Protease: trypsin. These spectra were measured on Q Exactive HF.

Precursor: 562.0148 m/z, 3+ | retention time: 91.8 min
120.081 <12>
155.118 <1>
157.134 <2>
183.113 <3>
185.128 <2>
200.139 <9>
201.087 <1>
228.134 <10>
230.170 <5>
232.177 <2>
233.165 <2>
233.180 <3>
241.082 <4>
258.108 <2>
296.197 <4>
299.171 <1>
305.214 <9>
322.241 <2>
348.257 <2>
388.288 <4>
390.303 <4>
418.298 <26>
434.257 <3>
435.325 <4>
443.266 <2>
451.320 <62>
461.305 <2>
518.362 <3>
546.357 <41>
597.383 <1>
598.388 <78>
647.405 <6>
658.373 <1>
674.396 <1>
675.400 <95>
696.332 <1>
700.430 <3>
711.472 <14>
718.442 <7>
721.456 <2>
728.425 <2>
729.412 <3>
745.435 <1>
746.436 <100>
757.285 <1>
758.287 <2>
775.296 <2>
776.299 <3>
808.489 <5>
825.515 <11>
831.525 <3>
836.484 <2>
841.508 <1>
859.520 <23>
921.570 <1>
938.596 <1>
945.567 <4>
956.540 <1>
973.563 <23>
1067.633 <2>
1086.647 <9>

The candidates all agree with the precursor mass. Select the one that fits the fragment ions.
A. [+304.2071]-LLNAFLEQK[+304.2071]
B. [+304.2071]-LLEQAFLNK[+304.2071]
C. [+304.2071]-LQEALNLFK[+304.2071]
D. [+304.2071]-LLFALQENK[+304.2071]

Option C. Series b and y, matched ions: 2 for A, 4 for B, 12 for C and 2 for D.

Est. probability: 99%
Annotated peaks: b4 (746.436) | b3 (675.400) | y2 (598.388) | y1 (451.320) | b2 (546.357) | b1 (418.298) | b5 (859.520) | b6 (973.563) | y3 (711.472) | immonium F (120.081) | y4 (825.515) | internal-LN (228.134) | internal-LN-CO (200.139) | b7 (1086.647) | tag ion (305.214) | a4 (718.442) | a3 (647.405) | y4-NH3 (808.489) | a1 (390.303) | a6 (945.567) | a5 (831.525) | a2 (518.362) | b4-NH3 (729.412) | internal-AL-CO (157.134) | b4-H2O (728.425) | internal-QE (258.108) | internal-AL (185.128) | y5-NH3 (921.570) | b3-NH3 (658.373) | y5 (938.596) | internal-ALN (299.171) | b6-NH3 (956.540) | b5-H2O (841.508) | internal-EA (201.087)